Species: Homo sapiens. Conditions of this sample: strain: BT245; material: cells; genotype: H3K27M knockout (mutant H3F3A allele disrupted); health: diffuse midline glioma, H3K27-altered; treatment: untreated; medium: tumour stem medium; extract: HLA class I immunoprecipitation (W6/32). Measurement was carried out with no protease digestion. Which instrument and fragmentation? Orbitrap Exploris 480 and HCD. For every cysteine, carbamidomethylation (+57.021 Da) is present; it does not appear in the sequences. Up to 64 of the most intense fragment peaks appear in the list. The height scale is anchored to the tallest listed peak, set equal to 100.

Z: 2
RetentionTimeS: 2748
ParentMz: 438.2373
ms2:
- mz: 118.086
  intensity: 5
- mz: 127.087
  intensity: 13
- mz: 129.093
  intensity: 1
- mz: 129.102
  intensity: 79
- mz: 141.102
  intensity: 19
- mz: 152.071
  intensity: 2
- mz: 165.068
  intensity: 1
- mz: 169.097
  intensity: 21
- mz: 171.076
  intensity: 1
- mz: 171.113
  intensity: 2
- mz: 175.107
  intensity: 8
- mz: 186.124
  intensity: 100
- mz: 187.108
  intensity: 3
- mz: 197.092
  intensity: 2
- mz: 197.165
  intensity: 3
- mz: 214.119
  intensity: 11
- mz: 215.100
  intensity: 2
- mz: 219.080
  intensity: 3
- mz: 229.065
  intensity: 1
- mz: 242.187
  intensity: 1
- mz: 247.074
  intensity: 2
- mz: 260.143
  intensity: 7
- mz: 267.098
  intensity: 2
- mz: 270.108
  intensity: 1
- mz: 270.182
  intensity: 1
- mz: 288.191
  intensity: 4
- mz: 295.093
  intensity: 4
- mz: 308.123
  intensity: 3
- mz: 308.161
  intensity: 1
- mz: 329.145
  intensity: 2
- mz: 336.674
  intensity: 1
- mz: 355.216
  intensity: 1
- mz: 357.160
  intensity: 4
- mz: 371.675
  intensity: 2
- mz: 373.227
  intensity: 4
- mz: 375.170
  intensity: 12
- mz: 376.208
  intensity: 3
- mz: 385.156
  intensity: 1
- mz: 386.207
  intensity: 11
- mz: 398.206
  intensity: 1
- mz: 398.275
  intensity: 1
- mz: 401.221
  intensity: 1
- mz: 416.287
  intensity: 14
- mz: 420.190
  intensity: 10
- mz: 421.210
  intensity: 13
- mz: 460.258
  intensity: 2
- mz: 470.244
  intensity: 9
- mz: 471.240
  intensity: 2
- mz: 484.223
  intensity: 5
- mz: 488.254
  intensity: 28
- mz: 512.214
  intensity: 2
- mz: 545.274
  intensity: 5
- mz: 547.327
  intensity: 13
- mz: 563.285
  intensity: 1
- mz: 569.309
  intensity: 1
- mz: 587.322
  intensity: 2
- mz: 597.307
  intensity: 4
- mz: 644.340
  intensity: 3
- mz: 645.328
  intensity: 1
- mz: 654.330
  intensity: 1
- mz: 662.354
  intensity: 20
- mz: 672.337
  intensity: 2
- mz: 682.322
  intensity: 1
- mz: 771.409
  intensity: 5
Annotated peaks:
118.086 → y1
175.107 → y2
288.191 → y3
416.287 → y4
547.327 → y5
662.354 → y6
214.119 → b2
329.145 → b3
270.182 → y3-H2O
398.275 → y4-H2O
644.340 → y6-H2O
645.328 → y6-NH3
197.092 → b2-NH3
186.124 → a2
373.227 → internal MKI
375.170 → internal DMK
488.254 → internal DMKI
Proposed peptide: NVDMKIGV [secure, 99%]
PTMs: none | Calculated monoisotopic mass: 874.4582 Da | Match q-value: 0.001 | Order not fixed by the main ion series: N1-V2